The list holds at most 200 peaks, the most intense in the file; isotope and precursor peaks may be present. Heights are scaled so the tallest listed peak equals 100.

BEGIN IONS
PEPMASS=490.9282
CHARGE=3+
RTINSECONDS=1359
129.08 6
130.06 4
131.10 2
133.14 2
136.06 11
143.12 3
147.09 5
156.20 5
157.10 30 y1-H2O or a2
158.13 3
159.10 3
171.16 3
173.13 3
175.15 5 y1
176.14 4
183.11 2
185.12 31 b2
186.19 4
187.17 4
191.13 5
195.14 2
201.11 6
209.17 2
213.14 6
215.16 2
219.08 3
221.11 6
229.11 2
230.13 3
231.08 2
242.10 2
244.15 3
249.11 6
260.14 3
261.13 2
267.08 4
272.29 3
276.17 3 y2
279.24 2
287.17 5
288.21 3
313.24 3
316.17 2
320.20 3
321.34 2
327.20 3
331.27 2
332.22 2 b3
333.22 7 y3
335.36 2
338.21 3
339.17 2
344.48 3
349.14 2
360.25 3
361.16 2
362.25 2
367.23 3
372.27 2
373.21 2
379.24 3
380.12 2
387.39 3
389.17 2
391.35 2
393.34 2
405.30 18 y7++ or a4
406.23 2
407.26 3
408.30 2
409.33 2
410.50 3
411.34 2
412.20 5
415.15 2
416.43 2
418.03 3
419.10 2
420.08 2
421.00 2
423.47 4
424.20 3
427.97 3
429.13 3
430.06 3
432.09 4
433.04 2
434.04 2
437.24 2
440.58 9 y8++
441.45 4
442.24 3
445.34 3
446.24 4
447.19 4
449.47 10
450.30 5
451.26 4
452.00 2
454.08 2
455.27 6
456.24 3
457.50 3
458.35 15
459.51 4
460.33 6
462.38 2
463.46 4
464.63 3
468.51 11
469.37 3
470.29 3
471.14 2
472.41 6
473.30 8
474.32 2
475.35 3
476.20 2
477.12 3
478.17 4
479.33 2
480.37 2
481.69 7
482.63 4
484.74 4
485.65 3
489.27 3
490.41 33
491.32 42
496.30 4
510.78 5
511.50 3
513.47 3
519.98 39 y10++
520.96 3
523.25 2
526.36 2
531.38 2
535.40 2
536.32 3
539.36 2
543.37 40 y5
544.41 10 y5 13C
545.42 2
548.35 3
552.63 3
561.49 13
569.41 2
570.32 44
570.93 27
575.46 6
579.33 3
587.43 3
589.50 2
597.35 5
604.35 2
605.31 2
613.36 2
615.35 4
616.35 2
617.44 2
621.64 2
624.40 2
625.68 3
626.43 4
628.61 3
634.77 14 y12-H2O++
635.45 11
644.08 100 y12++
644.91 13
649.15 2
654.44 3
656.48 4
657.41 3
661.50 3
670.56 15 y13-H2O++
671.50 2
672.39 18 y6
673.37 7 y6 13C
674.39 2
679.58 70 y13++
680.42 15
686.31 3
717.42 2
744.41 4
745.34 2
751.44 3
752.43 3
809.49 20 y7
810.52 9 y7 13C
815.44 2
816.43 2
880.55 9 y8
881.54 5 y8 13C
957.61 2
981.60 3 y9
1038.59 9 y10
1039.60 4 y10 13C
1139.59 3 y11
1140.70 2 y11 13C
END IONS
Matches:
#1 IAFTGTAHEPIGTR	very high
Mods: none | Chemical formula: C65H103N19O20 | Theoretical neutral mass: 1469.7627 Da | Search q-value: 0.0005 | From protein: Large ribosomal subunit protein uL10 (rplJ, Q727C9) | Protein positions: 60-73

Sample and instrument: Sample details: organism: Ruminiclostridium cellulolyticum + Desulfovibrio vulgaris + Methanospirillum hungatei + Methanosaeta concilii; strain: H10 + Hildenborough + JF-1 + GP6; material: cells (quad-culture cell pellet); medium: modified VM medium with 10 g/L cellulose. Proteins were digested with trypsin. The spectra come from LTQ Orbitrap Elite, and fragmentation was by HCD. Fragments were measured at unit resolution, so match them within 0.5 m/z.